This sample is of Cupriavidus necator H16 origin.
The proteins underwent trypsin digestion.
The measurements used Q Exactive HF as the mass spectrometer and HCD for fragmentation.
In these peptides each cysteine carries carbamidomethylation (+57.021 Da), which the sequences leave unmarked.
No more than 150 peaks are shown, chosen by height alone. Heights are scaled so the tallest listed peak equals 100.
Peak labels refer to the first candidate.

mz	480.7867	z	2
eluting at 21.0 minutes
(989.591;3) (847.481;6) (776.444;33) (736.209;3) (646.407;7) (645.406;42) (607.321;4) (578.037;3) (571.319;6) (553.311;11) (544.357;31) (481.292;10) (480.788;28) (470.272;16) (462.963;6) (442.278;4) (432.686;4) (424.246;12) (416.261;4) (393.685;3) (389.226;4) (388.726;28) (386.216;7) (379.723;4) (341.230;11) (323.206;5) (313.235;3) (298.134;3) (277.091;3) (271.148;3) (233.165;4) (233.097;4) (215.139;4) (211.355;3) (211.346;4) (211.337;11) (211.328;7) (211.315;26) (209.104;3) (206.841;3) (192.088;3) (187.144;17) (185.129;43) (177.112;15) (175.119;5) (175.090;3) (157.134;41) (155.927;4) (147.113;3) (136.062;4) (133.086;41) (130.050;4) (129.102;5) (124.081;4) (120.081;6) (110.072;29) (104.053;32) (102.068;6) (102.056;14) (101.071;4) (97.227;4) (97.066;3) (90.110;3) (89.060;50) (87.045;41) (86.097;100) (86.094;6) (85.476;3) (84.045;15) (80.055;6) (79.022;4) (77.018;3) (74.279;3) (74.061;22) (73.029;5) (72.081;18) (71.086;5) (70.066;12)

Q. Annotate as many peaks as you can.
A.
147.113 → y1
544.357 → y5
645.406 → y6
323.206 → y6^2
776.444 → y7
388.726 → y7^2
847.481 → y8
424.246 → y8^2
185.129 → b2
129.102 → y1-18
379.723 → y7-18^2
157.134 → a2
480.788 → precursor^2
233.097 → internal MT
341.230 → internal AIR
74.061 → imm. T
86.097 → imm. L/I
104.053 → imm. M
389.226 → y7^2+i
481.292 → precursor^2+i
646.407 → y6+i

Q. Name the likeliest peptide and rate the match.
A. LAMTGAIRK
Confidence: 0.95

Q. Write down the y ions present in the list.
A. y1, y5, y6, y7 and y8.

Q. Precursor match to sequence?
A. By calculation the m/z is 480.7866, which means an error of +0.2 ppm.